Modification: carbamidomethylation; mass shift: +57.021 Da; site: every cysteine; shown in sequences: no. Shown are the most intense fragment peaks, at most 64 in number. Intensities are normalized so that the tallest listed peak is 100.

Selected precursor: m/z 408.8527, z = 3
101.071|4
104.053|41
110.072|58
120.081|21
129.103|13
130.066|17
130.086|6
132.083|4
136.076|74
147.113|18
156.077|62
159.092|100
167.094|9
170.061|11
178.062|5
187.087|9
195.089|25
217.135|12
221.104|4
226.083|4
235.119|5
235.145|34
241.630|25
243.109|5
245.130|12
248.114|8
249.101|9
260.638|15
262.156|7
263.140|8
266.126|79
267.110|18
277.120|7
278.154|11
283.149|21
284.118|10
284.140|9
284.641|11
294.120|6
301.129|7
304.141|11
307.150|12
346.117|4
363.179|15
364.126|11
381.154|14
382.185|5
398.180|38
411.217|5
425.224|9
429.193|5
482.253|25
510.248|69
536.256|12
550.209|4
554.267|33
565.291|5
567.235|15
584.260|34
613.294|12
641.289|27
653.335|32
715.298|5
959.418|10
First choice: AGHPFMWNQH (almost certain)
Modified residues: none | Monoisotopic mass: 1223.5294 Da | Explained intensity: 62% | Taxon: Homo sapiens | Measured neutral mass: 1223.536 Da | Order not fixed by the main ion series: A1-H3
Peak identities:
imm W	159.092
b3	266.126
b5	510.248
y1	156.077
imm H	110.072
imm M	104.053
y3	398.180
y4	584.260
b6	641.289
a5	482.253
internal GH	195.089
imm F	120.081
y2-NH3	267.110
y4-NH3	567.235
b4	363.179
y3-NH3	381.154
internal PF-CO	217.135
internal PF	245.130
a6	613.294
y4-NH3++	284.118
y7	959.418
y2	284.140
internal GH-CO	167.094
b3-H2O	248.114
internal WN	301.129
internal HP	235.119
y5	715.298
internal NQ	243.109
a2	101.071

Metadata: Sample organism: Homo sapiens. Tandem mass spectra were obtained by HCD.